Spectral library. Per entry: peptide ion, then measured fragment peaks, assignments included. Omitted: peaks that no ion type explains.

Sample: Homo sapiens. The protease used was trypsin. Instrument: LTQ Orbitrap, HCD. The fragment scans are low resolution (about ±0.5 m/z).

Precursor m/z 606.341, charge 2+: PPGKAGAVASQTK
- 230.1=25% [y2-H2O]
- 248.2=49% [y2]
- 359.2=19% [y3-NH3]
- 380.2=42% [b4]
- 433.3=17% [b5-H2O]
- 463.2=30% [y4]
- 480.8=20% [y10^2]
- 509.3=31% [y11^2]
- 534.3=33% [y5]
- 557.8=100% [y12^2]
- 579.4=26% [b7]
- 597.3=33% [precursor-H2O^2]
- 633.3=23% [y6]
- 678.4=22% [b8]
- 704.4=19% [y7]
- 721.4=14% [a9]
- 749.5=25% [b9]
- 761.4=65% [y8]
- 762.4=21% [y8 isotope]
- 832.5=61% [y9]
- 833.5=26% [y9 isotope]
- 836.4=19% [b10]
- 964.5=28% [b11]
- 1017.6=33% [y11]
- 1018.5=22% [y11 isotope]
- 1114.7=47% [y12]
- 1115.7=28% [y12 isotope]
ID confidence: firm, 99%